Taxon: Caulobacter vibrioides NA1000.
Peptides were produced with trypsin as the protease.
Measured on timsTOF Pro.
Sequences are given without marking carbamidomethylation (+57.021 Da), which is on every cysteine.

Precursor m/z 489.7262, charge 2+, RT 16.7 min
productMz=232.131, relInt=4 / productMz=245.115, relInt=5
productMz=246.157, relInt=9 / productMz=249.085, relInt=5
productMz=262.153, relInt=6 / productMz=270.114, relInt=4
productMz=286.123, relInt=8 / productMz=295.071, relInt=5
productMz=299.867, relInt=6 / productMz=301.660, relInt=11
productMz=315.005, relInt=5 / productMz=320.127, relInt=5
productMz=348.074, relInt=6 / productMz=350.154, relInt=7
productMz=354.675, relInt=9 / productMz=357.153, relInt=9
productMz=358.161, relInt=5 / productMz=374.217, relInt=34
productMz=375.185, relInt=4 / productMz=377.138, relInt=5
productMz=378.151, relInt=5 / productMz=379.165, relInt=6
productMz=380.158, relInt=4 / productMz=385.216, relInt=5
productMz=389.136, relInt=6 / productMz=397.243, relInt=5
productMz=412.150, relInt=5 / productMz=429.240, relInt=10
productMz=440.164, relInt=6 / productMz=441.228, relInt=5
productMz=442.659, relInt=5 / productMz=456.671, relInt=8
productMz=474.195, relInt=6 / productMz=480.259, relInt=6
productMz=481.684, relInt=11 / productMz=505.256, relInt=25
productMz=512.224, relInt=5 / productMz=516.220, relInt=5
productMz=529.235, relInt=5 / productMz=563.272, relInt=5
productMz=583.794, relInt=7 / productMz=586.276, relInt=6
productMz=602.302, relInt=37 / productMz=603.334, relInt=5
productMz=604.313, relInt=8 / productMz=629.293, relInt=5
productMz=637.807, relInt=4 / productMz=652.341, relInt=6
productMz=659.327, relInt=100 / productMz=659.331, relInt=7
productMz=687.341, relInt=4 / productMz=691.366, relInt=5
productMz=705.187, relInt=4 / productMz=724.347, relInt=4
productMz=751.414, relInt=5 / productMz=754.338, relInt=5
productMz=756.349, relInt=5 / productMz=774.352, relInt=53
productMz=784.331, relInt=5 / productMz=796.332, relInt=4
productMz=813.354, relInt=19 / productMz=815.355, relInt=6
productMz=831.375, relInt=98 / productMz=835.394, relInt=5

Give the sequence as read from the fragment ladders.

The precursor m/z of 489.7262 at charge 2+ translates to a neutral mass of 977.438 Da.

y-ion ladder, read starting at the C-terminus, from H2O plus a proton (19.018):
y2 246.157: +227.139 = a gap consistent with A + R, or L/I + N, or Q + V
y3 374.217: +128.060 = Q
y4 505.256: +131.039 = M
y5 602.302: +97.046 = P
y6 659.331: +57.029 = G
y7 774.352: +115.021 = D
y8 831.375: +57.023 = G
MH+ minus the last y ion: 147.07 = F

b ions: N-terminus first, starting mass one proton (1.007):
b? 320.127: +319.120 = an unread stretch
b? 377.138: +57.011 = G
b? 474.195: +97.057 = P

The steps fix FGDGPMQ{227.139}, where a mass stands for residues that they leave open.

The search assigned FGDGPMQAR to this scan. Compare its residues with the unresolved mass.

AR accounts for the 227.139 gap (calc. 227.138).
Whole peptide: calculated 977.439 Da, measured 977.438.

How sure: confident
Ion assignments:
y(2) 246.157
int. GPM 286.123
y(5)(2+) 301.660
b(3) 320.127
y(3) 374.217
b(4) 377.138
y(7)-NH3(2+) 379.165
b(5) 474.195
y(4) 505.256
y(5) 602.302
y(6) 659.331
y(7)-H2O 756.349
y(7) 774.352
y(8)-H2O 813.354
y(8) 831.375